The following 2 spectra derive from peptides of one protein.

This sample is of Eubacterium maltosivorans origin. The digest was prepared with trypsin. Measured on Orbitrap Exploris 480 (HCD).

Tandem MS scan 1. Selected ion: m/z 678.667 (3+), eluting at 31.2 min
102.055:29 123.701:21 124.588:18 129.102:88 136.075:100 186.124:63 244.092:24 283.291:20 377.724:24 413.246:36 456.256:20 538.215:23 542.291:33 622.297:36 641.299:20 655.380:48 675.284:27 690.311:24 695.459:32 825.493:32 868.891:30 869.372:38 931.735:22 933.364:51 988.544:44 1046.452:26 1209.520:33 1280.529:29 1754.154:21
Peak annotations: 102.055 -> E immonium | 136.075 -> Y immonium | 186.124 -> internal GK | 244.092 -> internal NE | 377.724 -> b7++ | 413.246 -> b4+ | 538.215 -> y4+ | 542.291 -> b5+ | 655.380 -> b6+ | 675.284 -> y5+ | 690.311 -> y11++ | 825.493 -> b8+ | 933.364 -> y7+ | 988.544 -> b9+ | 1046.452 -> y8+ | 1209.520 -> y9+ | 1280.529 -> y10+
Rank 1: IGKNEIVAYIEEHM(+15.99)KDE
Conf.: 99%

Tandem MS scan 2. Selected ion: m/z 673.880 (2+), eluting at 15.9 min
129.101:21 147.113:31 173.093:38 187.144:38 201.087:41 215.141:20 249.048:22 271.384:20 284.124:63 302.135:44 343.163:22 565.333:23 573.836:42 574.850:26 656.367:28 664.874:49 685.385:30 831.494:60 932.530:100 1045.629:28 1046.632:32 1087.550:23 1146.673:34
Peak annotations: 129.101 -> y1-H2O+ | 147.113 -> y1+ | 173.093 -> a2+ | 187.144 -> internal TL-CO | 201.087 -> b2+ | 215.141 -> internal TL | 284.124 -> b3-H2O+ | 302.135 -> b3+ | 573.836 -> y10++ | 664.874 -> prec-H2O++ | 831.494 -> y7+ | 1045.629 -> y9+ | 1046.632 -> y9+ isotope | 1146.673 -> y10+
Rank 1: EATLTTDKLNIK
Conf.: 98%

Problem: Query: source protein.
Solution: FAD/NAD(P)-binding oxidoreductase (CPZ25_014625, A0A4P9CA88).

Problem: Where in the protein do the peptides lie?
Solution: EATLTTDKLNIK (289-300), IGKNEIVAYIEEHMKDE (473-489).

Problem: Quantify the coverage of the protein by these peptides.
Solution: 6% (29 of 489 residues).